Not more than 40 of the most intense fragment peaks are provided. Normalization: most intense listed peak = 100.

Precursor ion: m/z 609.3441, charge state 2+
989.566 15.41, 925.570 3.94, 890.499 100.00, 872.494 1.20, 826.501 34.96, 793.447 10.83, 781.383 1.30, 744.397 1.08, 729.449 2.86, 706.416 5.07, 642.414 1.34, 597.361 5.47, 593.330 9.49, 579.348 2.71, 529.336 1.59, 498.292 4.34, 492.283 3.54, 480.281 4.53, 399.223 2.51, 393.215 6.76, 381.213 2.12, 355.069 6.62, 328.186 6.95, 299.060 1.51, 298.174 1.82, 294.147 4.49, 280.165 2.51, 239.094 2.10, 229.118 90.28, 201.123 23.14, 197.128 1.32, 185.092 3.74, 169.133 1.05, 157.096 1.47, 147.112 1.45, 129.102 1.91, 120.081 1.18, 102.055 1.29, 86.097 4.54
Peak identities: 147.112 y1 +K; 294.147 y2 +M[+15.9949]; 393.215 y3 +V; 492.283 y4 +V; 593.330 y5 +T; 706.416 y6 +I; 793.447 y7 +S; 890.499 y8 +P; 989.566 y9 +V; 229.118 b2 +VE; 328.186 b3 +V; 129.102 y1-H2O; 529.336 y5-CH4SO; 642.414 y6-CH4SO; 729.449 y7-CH4SO; 826.501 y8-CH4SO; 872.494 y8-H2O; 925.570 y9-CH4SO; 201.123 a2; 157.096 int. PS-CO; 169.133 int. VP-CO; 185.092 int. PS; 197.128 int. VP; 280.165 int. PSI-H2O; 298.174 int. PSI; 399.223 int. PSIT; 498.292 int. PSITV; 597.361 int. PSITVV; 86.097 immonium L/I; 102.055 immonium E
Interpretation: VEVPSITVVM[+15.9949]K
Assignment confidence: secure
Molecular formula: C54H96N12O17S; Calculated mass: 1216.6737 Da; Error: -0.1 ppm; Share of listed intensity explained: 94%; Bond coverage: 9 of 10; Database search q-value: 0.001; Organism: Flavobacterium johnsoniae; Measured neutral mass: 1216.674 Da; Termini: one end was not made by the enzyme; Stretches of unproven order: V1-E2

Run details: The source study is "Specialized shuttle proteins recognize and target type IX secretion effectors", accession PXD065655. Material from Flavobacterium johnsoniae was analysed. Sample details: strain: CJ1827 (streptomycin-resistant derivative of ATCC 17061); material: cell lysate; medium: Casitone Yeast Extract (CYE); extract: anti-GFP co-immunoprecipitation after DSSO cross-linking. Proteolytic enzyme: trypsin. The instrument was Q Exactive Plus. Peaks come from MaxQuant's processed lists, in which most multiply charged fragments are given as 1+.